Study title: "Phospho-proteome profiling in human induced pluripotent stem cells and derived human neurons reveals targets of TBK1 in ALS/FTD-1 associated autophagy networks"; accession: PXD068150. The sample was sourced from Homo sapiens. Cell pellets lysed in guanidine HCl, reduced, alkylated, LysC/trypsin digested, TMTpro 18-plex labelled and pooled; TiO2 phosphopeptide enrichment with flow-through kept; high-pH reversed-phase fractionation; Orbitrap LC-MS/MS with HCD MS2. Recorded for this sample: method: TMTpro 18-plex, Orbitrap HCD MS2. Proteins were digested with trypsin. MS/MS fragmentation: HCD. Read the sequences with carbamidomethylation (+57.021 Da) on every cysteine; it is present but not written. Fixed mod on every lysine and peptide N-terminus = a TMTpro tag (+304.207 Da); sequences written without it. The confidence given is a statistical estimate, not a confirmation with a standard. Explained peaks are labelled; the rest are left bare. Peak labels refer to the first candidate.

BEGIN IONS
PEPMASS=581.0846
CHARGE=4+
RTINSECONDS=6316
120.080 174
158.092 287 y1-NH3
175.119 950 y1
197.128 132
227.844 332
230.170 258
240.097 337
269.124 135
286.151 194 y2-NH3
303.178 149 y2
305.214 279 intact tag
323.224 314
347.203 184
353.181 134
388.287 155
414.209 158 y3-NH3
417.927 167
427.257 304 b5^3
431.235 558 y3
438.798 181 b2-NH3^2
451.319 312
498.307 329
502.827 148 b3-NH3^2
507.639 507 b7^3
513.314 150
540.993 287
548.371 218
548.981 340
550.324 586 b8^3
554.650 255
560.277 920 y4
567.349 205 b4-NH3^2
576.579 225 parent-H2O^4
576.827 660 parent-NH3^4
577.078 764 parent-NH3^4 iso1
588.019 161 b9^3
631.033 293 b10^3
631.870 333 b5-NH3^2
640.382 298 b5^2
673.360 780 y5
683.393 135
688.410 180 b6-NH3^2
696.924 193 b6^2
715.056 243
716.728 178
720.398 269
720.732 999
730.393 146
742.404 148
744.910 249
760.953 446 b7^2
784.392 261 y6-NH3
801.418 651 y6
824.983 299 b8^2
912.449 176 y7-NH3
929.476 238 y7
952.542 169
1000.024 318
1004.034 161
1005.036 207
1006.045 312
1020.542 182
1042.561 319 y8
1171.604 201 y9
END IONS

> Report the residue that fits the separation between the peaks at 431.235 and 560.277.
The separation is 129.042, consistent with glutamate (E) at residue mass 129.043.

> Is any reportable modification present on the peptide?
No, nothing to report.

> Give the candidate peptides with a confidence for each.
RKQEELQQLEQQR 0.99

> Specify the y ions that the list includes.
y1, y2, y3, y4, y5, y6, y7, y8 and y9.

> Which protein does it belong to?
Plectin (PLEC, Q15149), residues 2705 to 2717.

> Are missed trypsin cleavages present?
The chain stayed uncut after R1 and K2, which makes 2.

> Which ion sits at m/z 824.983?
The ion b8^2 gives the peak at m/z 824.983; it corresponds to the first 8 residues (RKQEELQQ), charge 2+.